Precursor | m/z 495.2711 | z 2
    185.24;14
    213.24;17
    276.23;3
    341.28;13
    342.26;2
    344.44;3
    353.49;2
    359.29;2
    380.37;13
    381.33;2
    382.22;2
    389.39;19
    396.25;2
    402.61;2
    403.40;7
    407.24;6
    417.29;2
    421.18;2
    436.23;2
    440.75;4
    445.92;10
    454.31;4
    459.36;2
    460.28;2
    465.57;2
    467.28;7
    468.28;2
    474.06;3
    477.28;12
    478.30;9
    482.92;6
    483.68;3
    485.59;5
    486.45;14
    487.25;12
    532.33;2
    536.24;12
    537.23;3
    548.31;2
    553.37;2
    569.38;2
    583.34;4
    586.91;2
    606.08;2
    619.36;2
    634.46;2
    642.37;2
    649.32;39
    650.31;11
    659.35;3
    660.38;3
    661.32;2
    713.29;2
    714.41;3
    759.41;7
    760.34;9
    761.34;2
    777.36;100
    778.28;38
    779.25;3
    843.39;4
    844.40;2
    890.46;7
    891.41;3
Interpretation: VLQLEMEK
Assignment confidence: high
Modifications: none; Formula: C43H76N10O14S; Share of listed intensity explained: 73%; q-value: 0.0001; Source protein: Clp R domain-containing protein (CHLRE_02g090850v5, A0A2K3E193); Organism: Chlamydomonas reinhardtii; Neutral mass: 988.528 Da; Order taken from the database: none
Fragment assignments: 185.24 a2 | 213.24 b2 | 276.23 y2 | 341.28 b3 | 380.37 y6-H2O^2 | 389.39 y6^2 | 407.24 y3 | 436.23 b4-H2O | 445.92 y7^2 | 454.31 b4 | 486.45 precursor-H2O^2 | 536.24 y4 | 537.23 y4+i | 583.34 b5 | 649.32 y5 | 650.31 y5+i | 714.41 b6 | 759.41 y6-H2O | 760.34 y6-NH3 | 761.34 y6-NH3+i | 777.36 y6 | 778.28 y6+i | 843.39 b7 | 844.40 b7+i | 890.46 y7 | 891.41 y7+i

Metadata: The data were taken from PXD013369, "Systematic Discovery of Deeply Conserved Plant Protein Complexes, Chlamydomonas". The sample was taken from Chlamydomonas reinhardtii. Native lysis (liquid N2 grinding, freeze-thaw, NP40 buffer, sonication) or CelLytic PN nuclear extraction; SEC (BioSep-SEC-s4000) or mixed-bed ion exchange (PolyWAX-PolyWAX-PolyCAT); trypsin digestion (SP3 or in solution); C18 desalting; 75 min topspeed CID LC-MS/MS on Orbitrap Fusion or Fusion Lumos. For digestion, trypsin was used. Fragmentation | CID. Fragments were measured at unit resolution, so match them within 0.5 m/z.